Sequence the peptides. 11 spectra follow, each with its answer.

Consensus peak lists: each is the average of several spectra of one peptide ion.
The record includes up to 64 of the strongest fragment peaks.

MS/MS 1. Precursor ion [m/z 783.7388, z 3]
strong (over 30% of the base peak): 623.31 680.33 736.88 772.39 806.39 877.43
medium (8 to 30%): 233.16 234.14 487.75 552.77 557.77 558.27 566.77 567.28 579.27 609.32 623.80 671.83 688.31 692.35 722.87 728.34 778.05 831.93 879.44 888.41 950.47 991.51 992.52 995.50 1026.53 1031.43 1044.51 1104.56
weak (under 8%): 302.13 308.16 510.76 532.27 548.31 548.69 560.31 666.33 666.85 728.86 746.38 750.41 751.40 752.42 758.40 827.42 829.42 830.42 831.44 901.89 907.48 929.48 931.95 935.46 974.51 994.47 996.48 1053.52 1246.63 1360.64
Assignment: INEGHHPFSLLNIANIMDVSK
Match probability: 0.90
Other contenders: none in contention
Modified residues: none
Assignments: 234.14 y_2, 302.13 int(DVS), 552.77 y_10^2, 557.77 b_10-H2O^2, 558.27 b_10-NH3^2, 566.77 b_10^2, 567.28 b_10^2 M+1, 579.27 y_5, 609.32 y_11^2, 623.31 b_11^2, 671.83 b_12-NH3^2, 680.33 b_12^2, 688.31 b_6, 692.35 y_6, 736.88 b_13^2, 772.39 b_14^2, 778.05 precursor-NH3^3, 806.39 y_7, 829.42 b_15^2, 831.44 y_15^2, 831.93 y_15^2 M+1, 877.43 y_8, 1104.56 y_10

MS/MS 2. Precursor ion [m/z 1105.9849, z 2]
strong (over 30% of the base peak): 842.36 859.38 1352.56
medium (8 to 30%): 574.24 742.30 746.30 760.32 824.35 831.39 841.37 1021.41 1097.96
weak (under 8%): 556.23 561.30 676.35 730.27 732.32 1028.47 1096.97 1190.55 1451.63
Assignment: LDGSNSWVPAYDDDDWSLR
Match probability: 0.90
Other contenders: none in contention
Modified residues: none
Assignments: 556.23 b_6-H2O, 561.30 y_4, 574.24 b_6, 676.35 y_5, 732.32 a_7, 742.30 b_7-H2O, 760.32 b_7, 831.39 a_8, 841.37 b_8-H2O, 842.36 b_8-NH3, 859.38 b_8, 1021.41 y_8, 1096.97 precursor-H2O^2, 1190.55 b_11, 1352.56 y_11, 1451.63 y_12

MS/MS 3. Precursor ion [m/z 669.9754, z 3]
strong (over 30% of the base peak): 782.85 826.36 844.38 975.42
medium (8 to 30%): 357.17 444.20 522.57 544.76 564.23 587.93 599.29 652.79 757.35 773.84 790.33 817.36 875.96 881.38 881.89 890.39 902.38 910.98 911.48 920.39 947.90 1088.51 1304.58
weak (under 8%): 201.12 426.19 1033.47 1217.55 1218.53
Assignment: LDQSPYSELMSSAHWEK
Match probability: 0.99
Other contenders: none in contention
Modified residues: none
Assignments: 201.12 a_2, 357.17 b_3, 426.19 b_4-H2O, 444.20 b_4, 544.76 y_9^2, 599.29 y_4, 652.79 y_11^2, 757.35 y_6, 773.84 b_14^2, 782.85 y_13^2, 817.36 y_14-H2O^2, 826.36 y_14^2, 844.38 y_7, 881.38 y_15-H2O^2, 881.89 y_15-NH3^2, 890.39 y_15^2, 902.38 b_8-H2O, 920.39 b_8, 947.90 y_16^2, 975.42 y_8, 1033.47 b_9, 1088.51 y_9, 1217.55 y_10, 1218.53 y_10 M+1, 1304.58 y_11

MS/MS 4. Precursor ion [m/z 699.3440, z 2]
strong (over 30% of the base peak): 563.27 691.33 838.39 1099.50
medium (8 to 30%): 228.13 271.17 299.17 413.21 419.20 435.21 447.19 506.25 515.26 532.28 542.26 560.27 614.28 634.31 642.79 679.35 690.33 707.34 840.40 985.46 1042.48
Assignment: LGGAGGFFGAGASSGGK
Match probability: 0.99
Other contenders: none in contention
Modified residues: none
Assignments: 228.13 b_3, 271.17 a_4, 299.17 b_4, 413.21 b_6, 435.21 y_5, 506.25 y_6, 532.28 a_7, 542.26 b_7-H2O, 560.27 b_7, 563.27 y_7, 614.28 y_15^2, 634.31 y_8, 642.79 y_16^2, 679.35 a_8, 690.33 precursor-H2O^2, 691.33 y_9, 707.34 b_8, 838.39 y_10, 985.46 y_11, 1042.48 y_12, 1099.50 y_13

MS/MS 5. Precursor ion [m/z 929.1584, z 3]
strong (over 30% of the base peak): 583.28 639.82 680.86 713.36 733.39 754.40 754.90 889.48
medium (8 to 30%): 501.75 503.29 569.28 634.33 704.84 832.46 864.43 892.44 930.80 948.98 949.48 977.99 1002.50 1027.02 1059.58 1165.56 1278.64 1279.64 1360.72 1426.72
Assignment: IHVPGQANNAYIFPGFGLGVVMSGAIR
Match probability: 0.90
Other contenders: none in contention
Modified residues: none
Assignments: 501.75 b_10^2, 503.29 y_5, 583.28 b_11^2, 634.33 y_6, 639.82 b_12^2, 680.86 y_14^2, 704.84 b_13-NH3^2, 713.36 b_13^2, 733.39 y_7, 754.40 y_15^2, 754.90 y_15^2 M+1, 832.46 y_8, 889.48 y_9, 892.44 b_17^2, 948.98 b_18^2, 949.48 b_18^2 M+1, 1002.50 b_10, 1027.02 b_20^2, 1059.58 y_11, 1165.56 b_11, 1278.64 b_12, 1279.64 b_12 M+1, 1360.72 y_14

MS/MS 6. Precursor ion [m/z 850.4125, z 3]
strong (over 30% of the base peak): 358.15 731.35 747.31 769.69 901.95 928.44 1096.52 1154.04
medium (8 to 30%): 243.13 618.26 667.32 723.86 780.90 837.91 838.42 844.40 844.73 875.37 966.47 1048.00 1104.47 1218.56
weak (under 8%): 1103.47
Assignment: LEDPYEQDIINYKPVPDMVDR
Match probability: 0.99
Other contenders: none in contention
Modified residues: none
Assignments: 243.13 b_2, 358.15 b_3, 618.26 b_5, 667.32 y_11^2, 723.86 y_12^2, 731.35 y_18^3, 747.31 b_6, 769.69 y_19^3, 837.91 y_14^2, 838.42 y_14^2 M+1, 844.40 precursor-H2O^3, 844.73 precursor-H2O^3 M+1, 875.37 b_7, 901.95 y_15^2, 928.44 y_8, 966.47 y_16^2, 1048.00 y_17^2, 1096.52 y_18^2, 1103.47 b_9, 1154.04 y_19^2, 1218.56 y_20^2

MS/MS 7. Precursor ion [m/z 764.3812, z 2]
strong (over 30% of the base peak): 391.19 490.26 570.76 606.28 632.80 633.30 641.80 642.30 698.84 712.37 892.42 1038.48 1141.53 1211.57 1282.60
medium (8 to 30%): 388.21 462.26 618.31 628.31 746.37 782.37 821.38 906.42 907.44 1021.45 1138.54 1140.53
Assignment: GVAYVQQHQEAALN
Match probability: 0.99
Other contenders: none in contention
Modified residues: none
Assignments: 388.21 y_4, 391.19 b_4, 462.26 a_5, 490.26 b_5, 570.76 b_10^2, 606.28 b_11^2, 618.31 b_6, 632.80 b_12-H2O^2, 633.30 b_12-NH3^2, 641.80 b_12^2, 642.30 y_11-NH3^2, 746.37 b_7, 782.37 y_7, 892.42 y_8-H2O, 1021.45 y_9-NH3, 1038.48 y_9, 1140.53 b_10, 1141.53 b_10 M+1, 1211.57 b_11, 1282.60 b_12

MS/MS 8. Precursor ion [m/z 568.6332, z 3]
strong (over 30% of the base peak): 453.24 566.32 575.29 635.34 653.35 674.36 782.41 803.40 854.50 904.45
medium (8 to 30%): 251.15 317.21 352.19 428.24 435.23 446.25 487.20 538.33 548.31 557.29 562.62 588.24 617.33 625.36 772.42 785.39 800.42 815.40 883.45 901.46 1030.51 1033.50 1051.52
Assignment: HLTTLSFTEVEELGK
Match probability: 0.99
Other contenders: none in contention
Modified residues: none
Assignments: 251.15 b_2, 317.21 y_3, 352.19 b_3, 428.24 y_4-H2O, 435.23 b_4-H2O, 446.25 y_4, 453.24 b_4, 487.20 int(EVEE), 538.33 a_5, 548.31 b_5-H2O, 557.29 y_5-H2O, 562.62 precursor-H2O^3, 566.32 b_5, 575.29 y_5, 625.36 a_6, 635.34 b_6-H2O, 653.35 b_6, 674.36 y_6, 772.42 a_7, 782.41 b_7-H2O, 785.39 y_7-H2O, 800.42 b_7, 803.40 y_7, 883.45 b_8-H2O, 901.46 b_8, 904.45 y_8, 1030.51 b_9, 1033.50 y_9-H2O, 1051.52 y_9

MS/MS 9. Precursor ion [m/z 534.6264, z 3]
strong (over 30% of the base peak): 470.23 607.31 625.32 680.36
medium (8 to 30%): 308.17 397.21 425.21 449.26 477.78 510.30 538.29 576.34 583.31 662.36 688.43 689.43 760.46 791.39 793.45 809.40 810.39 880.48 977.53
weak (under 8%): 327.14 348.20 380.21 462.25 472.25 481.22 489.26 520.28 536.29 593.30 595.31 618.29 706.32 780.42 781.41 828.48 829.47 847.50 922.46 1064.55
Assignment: HSTVISPSLPIHGEK
Match probability: 0.99
Other contenders: none in contention
Modified residues: none
Assignments: 308.17 int(IHG), 348.20 int(PIH), 397.21 a_4, 425.21 b_4, 470.23 y_4, 489.26 y_9^2, 510.30 a_5, 520.28 b_5-H2O, 538.29 b_5, 583.31 y_5, 607.31 b_6-H2O, 625.32 b_6, 662.36 y_6-H2O, 680.36 y_6, 781.41 a_8, 791.39 b_8-H2O, 793.45 y_7, 809.40 b_8, 810.39 b_8 M+1, 880.48 y_8, 977.53 y_9, 1064.55 y_10

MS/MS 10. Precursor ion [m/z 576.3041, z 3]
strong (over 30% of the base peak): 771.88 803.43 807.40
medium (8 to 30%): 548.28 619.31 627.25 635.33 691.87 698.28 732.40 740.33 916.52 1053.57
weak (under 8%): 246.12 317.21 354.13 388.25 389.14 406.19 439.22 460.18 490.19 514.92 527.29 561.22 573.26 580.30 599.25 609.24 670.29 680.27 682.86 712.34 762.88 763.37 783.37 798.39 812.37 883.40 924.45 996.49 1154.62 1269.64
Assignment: IAC[Carbamidomethyl]LDTHIALAC[Carbamidomethyl]AGLK
Match probability: 0.99
Other contenders: none in contention
Modified residues: carbamidomethylation on C3 and carbamidomethylation on C12
Assignments: 317.21 y_3, 354.13 int(DTH), 388.25 y_4, 389.14 int(C[Carbamidomethyl]LD), 406.19 b_7^2, 460.18 int(AC[Carbamidomethyl]LD), 490.19 int(C[Carbamidomethyl]LDT), 514.92 y_14^3, 527.29 y_10^2, 548.28 y_5, 573.26 b_5, 619.31 y_6, 635.33 y_12^2, 682.86 y_13-H2O^2, 691.87 y_13^2, 732.40 y_7, 762.88 y_14-H2O^2, 763.37 y_14-NH3^2, 771.88 y_14^2, 798.39 y_15-H2O^2, 803.43 y_8, 807.40 y_15^2, 916.52 y_9, 924.45 b_8, 1053.57 y_10, 1154.62 y_11, 1269.64 y_12

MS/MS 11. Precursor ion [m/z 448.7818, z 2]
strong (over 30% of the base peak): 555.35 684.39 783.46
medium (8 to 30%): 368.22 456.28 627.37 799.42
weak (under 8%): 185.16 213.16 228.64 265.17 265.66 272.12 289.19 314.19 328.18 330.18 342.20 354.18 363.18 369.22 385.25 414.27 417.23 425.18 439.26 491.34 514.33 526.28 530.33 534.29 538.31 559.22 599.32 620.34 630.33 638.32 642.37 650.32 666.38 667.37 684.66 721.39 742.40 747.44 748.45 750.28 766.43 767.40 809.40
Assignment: IVEVAPIR
Match probability: 0.99
Other contenders: none in contention
Modified residues: none
Assignments: 185.16 a_2, 213.16 b_2, 328.18 int(VEV), 342.20 b_3, 368.22 y_3-NH3, 369.22 y_3-NH3 M+1, 385.25 y_3, 439.26 y_4-NH3, 456.28 y_4, 555.35 y_5, 666.38 y_6-H2O, 684.39 y_6, 766.43 y_7-NH3, 783.46 y_7

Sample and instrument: Species: Zea mays. The peptide ions were fragmented by CID.